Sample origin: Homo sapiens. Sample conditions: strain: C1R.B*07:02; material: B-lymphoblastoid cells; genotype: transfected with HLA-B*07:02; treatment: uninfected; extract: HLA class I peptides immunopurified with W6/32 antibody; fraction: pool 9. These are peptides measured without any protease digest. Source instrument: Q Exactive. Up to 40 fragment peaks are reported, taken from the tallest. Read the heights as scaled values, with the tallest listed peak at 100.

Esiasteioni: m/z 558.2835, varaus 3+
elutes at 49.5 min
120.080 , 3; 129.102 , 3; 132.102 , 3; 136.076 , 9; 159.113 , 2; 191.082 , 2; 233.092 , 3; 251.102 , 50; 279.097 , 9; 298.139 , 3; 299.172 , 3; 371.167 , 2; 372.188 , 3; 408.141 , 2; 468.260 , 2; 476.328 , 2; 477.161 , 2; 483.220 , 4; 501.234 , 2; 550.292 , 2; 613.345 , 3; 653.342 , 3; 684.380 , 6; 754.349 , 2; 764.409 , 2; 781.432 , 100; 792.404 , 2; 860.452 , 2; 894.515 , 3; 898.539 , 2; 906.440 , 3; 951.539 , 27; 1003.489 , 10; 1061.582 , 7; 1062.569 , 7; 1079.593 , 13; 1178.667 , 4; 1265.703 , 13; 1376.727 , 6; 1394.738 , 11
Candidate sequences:
1. DYESVQGLPAFRYK (confidence 99%)
Modifications: none
Molecular formula: C77H113N19O23
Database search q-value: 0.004
From protein: Lysosome membrane protein 2 (SCARB2, Q14108)
Residues whose order the peaks leave open: D1-Y2, F11-K14
Interpreted peaks: 781.432 is y6; 251.102 is a2; 951.539 is y8; 1265.703 is y11; 1079.593 is y9; 1394.738 is y12; 279.097 is b2; 136.076 is imm(Y); 1062.569 is y9-NH3; 1376.727 is y12-H2O; 684.380 is y5; 1178.667 is y10; 613.345 is y4; 129.102 is y1-H2O; 120.080 is imm(F); 372.188 is internal SVQG; 894.515 is y7; 299.172 is internal QGL; 408.141 is b3; 764.409 is y6-NH3; 477.161 is b4-H2O